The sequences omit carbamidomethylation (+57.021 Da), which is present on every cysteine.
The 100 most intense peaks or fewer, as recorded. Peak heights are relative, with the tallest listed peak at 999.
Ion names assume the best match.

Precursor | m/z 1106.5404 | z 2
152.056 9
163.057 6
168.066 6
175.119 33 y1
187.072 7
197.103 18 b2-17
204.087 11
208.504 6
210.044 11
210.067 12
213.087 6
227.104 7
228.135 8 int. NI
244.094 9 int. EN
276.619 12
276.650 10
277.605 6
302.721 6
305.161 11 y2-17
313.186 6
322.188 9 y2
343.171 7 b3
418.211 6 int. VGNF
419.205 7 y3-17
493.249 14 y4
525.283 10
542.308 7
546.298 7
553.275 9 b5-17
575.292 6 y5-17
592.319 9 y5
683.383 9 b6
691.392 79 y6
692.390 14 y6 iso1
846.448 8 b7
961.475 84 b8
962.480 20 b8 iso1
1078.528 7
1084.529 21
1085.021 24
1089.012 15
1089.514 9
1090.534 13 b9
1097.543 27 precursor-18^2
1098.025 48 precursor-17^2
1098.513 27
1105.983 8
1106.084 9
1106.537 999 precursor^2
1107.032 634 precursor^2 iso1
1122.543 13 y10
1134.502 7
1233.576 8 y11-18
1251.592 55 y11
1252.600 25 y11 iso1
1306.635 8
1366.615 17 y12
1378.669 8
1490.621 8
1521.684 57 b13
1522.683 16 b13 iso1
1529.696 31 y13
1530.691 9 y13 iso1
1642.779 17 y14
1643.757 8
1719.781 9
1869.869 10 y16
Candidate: GRENIIYDETNTDVVGNFR
Assignment confidence: almost certain
PTMs: none
Chemical formula: C94H146N28O34
Matched intensity: 88%
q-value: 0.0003
Protein match: Transthyretin-like family protein (ttr-50, G5EE48)
Position in protein: 79-97

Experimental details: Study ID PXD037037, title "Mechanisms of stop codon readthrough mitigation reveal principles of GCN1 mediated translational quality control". Species in the dataset: Caenorhabditis elegans and Homo sapiens. Proteolysis was carried out with trypsin. Tandem mass spectra were obtained on Q Exactive HF by means of HCD fragmentation.